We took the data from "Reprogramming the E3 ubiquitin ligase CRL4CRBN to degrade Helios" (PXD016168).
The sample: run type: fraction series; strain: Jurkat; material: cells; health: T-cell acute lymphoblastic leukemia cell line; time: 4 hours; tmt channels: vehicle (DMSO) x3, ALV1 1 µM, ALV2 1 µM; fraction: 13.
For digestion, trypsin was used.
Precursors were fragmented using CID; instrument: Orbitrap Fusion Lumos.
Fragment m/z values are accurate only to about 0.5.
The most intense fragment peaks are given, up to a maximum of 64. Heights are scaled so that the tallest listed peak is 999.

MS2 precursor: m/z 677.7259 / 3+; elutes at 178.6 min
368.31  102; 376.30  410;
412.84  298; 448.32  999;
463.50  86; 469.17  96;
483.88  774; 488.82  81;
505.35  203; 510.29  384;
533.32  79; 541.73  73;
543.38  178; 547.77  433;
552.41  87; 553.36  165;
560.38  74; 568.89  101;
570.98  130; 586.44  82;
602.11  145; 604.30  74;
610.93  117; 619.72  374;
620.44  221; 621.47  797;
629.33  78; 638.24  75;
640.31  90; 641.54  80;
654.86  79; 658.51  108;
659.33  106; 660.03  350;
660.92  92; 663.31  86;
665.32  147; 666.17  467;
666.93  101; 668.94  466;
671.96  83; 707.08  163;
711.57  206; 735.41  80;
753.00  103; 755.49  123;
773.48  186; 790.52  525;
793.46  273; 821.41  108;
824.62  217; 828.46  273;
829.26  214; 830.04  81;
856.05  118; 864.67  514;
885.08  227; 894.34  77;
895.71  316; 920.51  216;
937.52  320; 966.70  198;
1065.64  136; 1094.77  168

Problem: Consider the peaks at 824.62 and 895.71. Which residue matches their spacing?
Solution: Gap 71.09: alanine (A), residue mass 71.04.

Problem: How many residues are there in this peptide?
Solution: Number of residues: 15.

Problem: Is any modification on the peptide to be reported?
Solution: Yes, as follows: a TMT 6/10/11-plex tag on the N-terminus and a TMT 6/10/11-plex tag on K15.

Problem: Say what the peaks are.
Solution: y1 376.30, y2 505.35, y5 790.52, y6 937.52, y7 1065.64, y7++ 533.32, y8++ 568.89, y9++ 604.30, b3 543.38, b5 711.57, b6 824.62, b7 895.71, b7++ 448.32, b8 966.70, b8++ 483.88, b9 1094.77, b9++ 547.77, b10++ 621.47, b12++ 707.08, b14++ 828.46, y5-NH3 773.48, y6-NH3 920.51, parent-H2O+++ 671.96

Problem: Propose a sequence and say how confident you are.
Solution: [TMT6plex]-VTIPALAAQFNGNEK[TMT6plex]
Posterior probability: 0.99

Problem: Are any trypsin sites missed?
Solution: Missed sites: 0.

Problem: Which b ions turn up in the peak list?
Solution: b3, b5, b6, b7, b8, b9, b10, b12 and b14.

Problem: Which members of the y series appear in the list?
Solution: y1, y2, y5, y6, y7, y8 and y9.

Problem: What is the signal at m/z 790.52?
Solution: That peak, m/z 790.52, is y5: the last 5 residues (NGNEK), charge 1+.